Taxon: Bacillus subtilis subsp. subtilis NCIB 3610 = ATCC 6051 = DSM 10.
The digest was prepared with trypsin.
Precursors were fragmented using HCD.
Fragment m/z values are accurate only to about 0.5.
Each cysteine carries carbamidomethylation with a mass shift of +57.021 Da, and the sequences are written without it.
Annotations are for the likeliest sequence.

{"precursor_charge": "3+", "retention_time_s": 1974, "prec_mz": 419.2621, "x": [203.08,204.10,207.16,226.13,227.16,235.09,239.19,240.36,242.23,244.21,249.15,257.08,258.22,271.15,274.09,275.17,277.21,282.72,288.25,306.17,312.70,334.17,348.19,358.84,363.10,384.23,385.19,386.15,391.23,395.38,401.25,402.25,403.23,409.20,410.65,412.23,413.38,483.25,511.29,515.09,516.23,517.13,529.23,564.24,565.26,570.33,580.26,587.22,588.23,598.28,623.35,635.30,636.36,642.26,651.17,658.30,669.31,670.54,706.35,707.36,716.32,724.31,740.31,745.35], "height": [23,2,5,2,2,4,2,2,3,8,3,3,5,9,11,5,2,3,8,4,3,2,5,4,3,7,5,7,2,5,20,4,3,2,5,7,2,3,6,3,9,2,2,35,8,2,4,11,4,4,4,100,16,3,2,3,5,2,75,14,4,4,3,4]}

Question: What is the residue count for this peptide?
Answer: Residues: 12.

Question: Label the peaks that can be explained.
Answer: {"y4": 516.23, "y5": 587.22, "y6": 658.30, "y7": 745.35, "y11++": 564.24, "b4": 412.23, "b5": 511.29, "b6": 598.28, "b7": 669.31, "b8": 740.31, "y2-H2O": 257.08, "y3-NH3": 386.15, "a3": 271.15, "b4 isotope": 413.38, "y4 isotope": 517.13, "y5 isotope": 588.23}

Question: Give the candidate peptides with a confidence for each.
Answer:
1. KIGLVSAALQQK, 0.99

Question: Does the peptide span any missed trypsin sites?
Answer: 1 skipped, after K1.

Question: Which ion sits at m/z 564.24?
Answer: m/z 564.24 is y11++: the last 11 residues (IGLVSAALQQK), charge 2+.

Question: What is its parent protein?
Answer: Uncharacterized ABC transporter ATP-binding protein YlmA (ylmA, O31723), residues 78 to 89.